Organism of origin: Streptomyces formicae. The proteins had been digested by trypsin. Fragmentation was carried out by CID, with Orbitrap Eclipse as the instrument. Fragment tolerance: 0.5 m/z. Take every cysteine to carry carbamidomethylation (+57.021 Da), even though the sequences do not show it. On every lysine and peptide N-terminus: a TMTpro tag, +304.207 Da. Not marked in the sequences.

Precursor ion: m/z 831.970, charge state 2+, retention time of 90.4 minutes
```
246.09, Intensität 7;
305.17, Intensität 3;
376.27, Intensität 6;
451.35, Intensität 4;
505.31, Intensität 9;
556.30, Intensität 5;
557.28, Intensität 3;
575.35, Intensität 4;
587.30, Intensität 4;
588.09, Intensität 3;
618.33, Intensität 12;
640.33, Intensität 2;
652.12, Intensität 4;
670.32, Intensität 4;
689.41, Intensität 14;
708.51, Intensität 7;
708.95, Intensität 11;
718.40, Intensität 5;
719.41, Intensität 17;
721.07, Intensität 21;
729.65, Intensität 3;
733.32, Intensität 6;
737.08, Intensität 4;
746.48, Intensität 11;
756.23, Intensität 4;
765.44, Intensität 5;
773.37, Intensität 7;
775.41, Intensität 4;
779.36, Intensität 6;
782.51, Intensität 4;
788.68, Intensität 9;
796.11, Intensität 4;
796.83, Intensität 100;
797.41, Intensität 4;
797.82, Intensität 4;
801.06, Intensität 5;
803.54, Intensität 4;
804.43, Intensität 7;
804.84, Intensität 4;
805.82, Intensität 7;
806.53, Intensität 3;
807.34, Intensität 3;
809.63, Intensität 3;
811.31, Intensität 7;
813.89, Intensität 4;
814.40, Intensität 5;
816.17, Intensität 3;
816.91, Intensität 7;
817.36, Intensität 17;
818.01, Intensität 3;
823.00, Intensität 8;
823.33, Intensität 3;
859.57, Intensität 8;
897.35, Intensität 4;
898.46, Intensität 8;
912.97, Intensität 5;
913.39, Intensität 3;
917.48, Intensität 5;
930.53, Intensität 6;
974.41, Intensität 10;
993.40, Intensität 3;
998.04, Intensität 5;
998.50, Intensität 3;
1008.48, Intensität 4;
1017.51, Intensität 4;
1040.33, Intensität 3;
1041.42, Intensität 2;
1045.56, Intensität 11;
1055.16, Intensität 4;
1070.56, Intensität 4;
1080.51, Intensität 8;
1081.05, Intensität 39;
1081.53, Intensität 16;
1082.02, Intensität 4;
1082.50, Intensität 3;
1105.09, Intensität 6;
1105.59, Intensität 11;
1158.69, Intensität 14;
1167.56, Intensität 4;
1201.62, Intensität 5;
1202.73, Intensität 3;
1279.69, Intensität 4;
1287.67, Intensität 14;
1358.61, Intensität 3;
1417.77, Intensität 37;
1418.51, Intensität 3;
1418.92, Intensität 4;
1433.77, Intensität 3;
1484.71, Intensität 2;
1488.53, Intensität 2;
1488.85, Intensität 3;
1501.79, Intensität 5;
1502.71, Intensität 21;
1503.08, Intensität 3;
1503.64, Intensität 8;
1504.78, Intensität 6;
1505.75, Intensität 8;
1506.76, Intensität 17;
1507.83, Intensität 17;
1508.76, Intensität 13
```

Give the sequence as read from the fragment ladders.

The 2+ precursor ion, m/z 831.970, has neutral mass 1661.925 Da.

y ladder from the C-terminus, baseline water + proton = 19.018:
y2 246.09: +227.07 = a gap (could be A + R, or L/I + N, or Q + V, in either order)
y(n) 575.35: +329.26 = an unresolved gap
y(n) 733.32: +157.97 = a gap (could be A + S, or G + T, in either order)
y(n) 804.43: +71.11 = A
y(n) 917.48: +113.05 = L/I
y(n) 974.41: +56.93 = G
y(n) 1045.56: +71.15 = A
y(n) 1158.69: +113.13 = L/I
y(n) 1287.67: +128.98 = E
MH+ minus the last y ion: 375.26 = A with the terminal +304.21

Series: b; read from: N-terminus; start: a proton (1.007):
b1 376.27: +375.26 = A with the terminal +304.21
b2 505.31: +129.04 = E
b3 618.33: +113.02 = L/I
b4 689.41: +71.08 = A
b5 746.48: +57.07 = G
b6 859.57: +113.09 = L/I
b7 930.53: +70.96 = A
b8 1017.51: +86.98 = S
b10 1201.62: +184.11 = a gap (could be A + L/I, or P + S, in either order)
b12 1417.77: +216.15 = a gap (could be D + T, or E + S, in either order)
b13 1488.85: +71.08 = A
Delta mass, final b ion to full peptide (MH+ minus water): 156.07 = R

Given the precursor mass, the b ion at 1017.51 and the y ion at 575.35 break bonds that are 71.08 apart: A
Given the precursor mass, the b ion at 1201.62 and the y ion at 575.35 break bonds that are 113.03 apart: L/I

Putting the steps together: AELAGLASAL<216.15>AR. This is not a full sequence. L = Leu or Ile.

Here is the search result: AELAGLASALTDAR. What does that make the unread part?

TD accounts for the 216.15 gap (calc. 216.075).
Whole peptide: calculated 1661.927 Da, measured 1661.925.

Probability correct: 99%
Explained peaks:
246.09	y2
376.27	b1
505.31	b2
575.35	y5
618.33	b3
689.41	b4
718.40	a5
733.32	y7
746.48	b5
804.43	y8
859.57	b6
917.48	y9
930.53	b7
974.41	y10
1017.51	b8
1045.56	y11
1070.56	b9-H2O
1158.69	y12
1201.62	b10
1202.73	b10 isotope
1287.67	y13
1417.77	b12
1488.85	b13